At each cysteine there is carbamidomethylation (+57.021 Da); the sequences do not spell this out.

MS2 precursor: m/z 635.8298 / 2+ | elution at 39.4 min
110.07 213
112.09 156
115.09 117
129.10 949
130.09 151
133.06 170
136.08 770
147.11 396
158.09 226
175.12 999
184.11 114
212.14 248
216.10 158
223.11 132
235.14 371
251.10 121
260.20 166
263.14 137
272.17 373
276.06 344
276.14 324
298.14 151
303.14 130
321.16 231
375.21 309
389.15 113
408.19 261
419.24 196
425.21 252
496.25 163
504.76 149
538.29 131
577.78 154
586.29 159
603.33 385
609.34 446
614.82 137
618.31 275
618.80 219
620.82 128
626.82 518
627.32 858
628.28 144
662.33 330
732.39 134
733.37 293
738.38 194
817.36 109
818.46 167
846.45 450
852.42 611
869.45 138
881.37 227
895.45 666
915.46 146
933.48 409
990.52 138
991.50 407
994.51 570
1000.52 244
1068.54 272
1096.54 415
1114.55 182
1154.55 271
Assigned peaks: 112.09 is imm R-NH3; 136.08 is imm Y; 158.09 is y1-NH3; 175.12 is y1; 223.11 is internal-SY-CO; 235.14 is a2; 251.10 is internal-SY; 263.14 is b2; 321.16 is y2-NH3; 408.19 is y3-NH3; 419.24 is b3; 425.21 is y3; 496.25 is y8-NH3 2+; 504.76 is y8 2+; 538.29 is y4; 577.78 is y9-NH3 2+; 586.29 is y9 2+; 609.34 is y5; 626.82 is p-H2O 2+; 627.32 is p-NH3 2+; 662.33 is b5; 733.37 is b6; 738.38 is y6; 846.45 is b7; 852.42 is y7; 915.46 is b8-H2O; 933.48 is b8; 990.52 is y8-H2O; 991.50 is y8-NH3; 1068.54 is a9; 1096.54 is b9; 1154.55 is y9-NH3
Peptide: VYRNEAISYR 99%
Modified residues: none | Calculated mass: 1269.6466 Da | Explained intensity: 56% | Bonds covered: 9 of 9 | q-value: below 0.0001 | Order not shown by the fragments: none

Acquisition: Digested with trypsin. Spectra were acquired by HCD fragmentation; the instrument was Orbitrap Exploris 480.